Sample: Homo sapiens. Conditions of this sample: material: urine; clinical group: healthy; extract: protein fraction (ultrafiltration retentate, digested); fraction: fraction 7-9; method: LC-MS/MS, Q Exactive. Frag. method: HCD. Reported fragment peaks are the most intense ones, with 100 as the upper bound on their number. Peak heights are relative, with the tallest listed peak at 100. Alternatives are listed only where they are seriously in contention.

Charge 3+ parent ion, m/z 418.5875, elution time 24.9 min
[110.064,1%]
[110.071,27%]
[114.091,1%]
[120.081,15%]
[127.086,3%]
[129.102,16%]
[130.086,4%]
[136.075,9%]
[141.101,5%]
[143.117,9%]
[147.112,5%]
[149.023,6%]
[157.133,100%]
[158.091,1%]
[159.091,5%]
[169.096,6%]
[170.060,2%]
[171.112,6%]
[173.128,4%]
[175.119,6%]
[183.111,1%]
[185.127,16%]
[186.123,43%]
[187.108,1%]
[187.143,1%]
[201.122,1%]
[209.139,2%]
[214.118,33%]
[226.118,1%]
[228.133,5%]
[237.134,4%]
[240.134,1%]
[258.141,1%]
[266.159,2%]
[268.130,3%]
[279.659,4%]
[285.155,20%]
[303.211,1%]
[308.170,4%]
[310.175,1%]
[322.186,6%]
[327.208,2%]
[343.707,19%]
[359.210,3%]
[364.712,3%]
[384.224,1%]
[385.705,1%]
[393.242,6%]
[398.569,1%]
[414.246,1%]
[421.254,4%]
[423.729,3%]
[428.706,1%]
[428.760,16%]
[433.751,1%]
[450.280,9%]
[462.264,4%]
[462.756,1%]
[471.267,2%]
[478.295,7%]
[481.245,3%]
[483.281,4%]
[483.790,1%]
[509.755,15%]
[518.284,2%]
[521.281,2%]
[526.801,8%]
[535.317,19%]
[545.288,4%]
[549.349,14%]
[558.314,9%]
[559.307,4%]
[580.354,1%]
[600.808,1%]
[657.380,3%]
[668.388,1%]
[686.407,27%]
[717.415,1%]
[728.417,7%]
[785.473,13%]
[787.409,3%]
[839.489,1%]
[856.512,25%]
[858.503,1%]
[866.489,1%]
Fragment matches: 147.11 [y1] | 303.21 [y2] | 450.28 [y3] | 549.35 [y4] | 686.41 [y5] | 343.71 [y5++] | 785.47 [y6] | 393.24 [y6++] | 856.51 [y7] | 428.76 [y7++] | 478.30 [y8++] | 535.32 [y9++] | 185.13 [b2] | 129.10 [y1-H2O] | 130.09 [y1-NH3] | 839.49 [y7-NH3] | 526.80 [y9-NH3++] | 157.13 [a2] | 143.12 [int. VA-CO] | 171.11 [int. VA] | 186.12 [int. NV-CO] | 209.14 [int. VH-CO] | 214.12 [int. NV] | 228.13 [int. IN] | 237.13 [int. VH] | 285.16 [int. NVA] | 308.17 [int. AVH] | 384.22 [int. NVAV] | 110.07 [imm H] | 120.08 [imm F]
Candidate sequences:
- AINVAVHVFRK (confidence 99%)
PTMs: none; Theoretical neutral mass: 1252.7404 Da; Mass error: +0.2 ppm; Backbone bonds with an ion: 9 of 10; Taxon: Homo sapiens; Observed mass: 1252.741 Da; Stretches of unproven order: A1-I2